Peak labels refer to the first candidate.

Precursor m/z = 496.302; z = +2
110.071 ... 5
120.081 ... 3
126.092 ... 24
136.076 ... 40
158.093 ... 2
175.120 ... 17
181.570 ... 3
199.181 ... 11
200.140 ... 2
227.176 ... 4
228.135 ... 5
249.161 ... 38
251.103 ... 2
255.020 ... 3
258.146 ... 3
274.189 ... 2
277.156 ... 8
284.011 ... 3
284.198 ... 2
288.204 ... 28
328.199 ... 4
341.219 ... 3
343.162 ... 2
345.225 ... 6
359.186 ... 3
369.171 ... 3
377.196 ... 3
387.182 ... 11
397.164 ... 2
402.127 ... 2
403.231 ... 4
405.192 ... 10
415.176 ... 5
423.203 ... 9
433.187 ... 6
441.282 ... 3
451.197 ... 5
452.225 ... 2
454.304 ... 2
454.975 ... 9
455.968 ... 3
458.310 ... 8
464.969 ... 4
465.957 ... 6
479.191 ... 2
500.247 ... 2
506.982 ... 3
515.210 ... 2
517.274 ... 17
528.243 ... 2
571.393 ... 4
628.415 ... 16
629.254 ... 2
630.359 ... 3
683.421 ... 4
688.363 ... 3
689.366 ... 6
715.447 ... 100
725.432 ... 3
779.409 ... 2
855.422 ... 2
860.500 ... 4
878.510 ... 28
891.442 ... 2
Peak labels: 715.447: y(6), 136.076: imm. Y, 249.161: a(2), 878.510: y(7), 126.092: imm. K(ac)-NH3, 175.120: y(1), 628.415: y(5), 199.181: internal LL-CO, 277.156: b(2), 458.310: y(3), 345.225: y(2), 571.393: y(4), 860.500: y(7)-H2O, 227.176: internal LL, 328.199: y(2)-NH3, 441.282: y(3)-NH3, 258.146: internal SGL, 454.304: internal GLLK(+42.01), 158.093: y(1)-NH3, 251.103: internal YS, 284.198: internal LK(+42.01)
Leading candidate: IYSGLLK(+42.01)R, 0.99
Molecular formula: C46H78N12O12
Monoisotopic mass: 990.5862 Da
Matched intensity: 62%
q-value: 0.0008
Protein's organism: Saccharomyces cerevisiae
Precursor neutral mass: 990.589 Da
Order not fixed by the main ion series: none

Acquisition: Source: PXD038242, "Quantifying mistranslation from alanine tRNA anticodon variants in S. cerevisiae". The sample was taken from Saccharomyces cerevisiae. Proteins were digested with trypsin. The instrument was Orbitrap Eclipse, and the fragmentation method was HCD.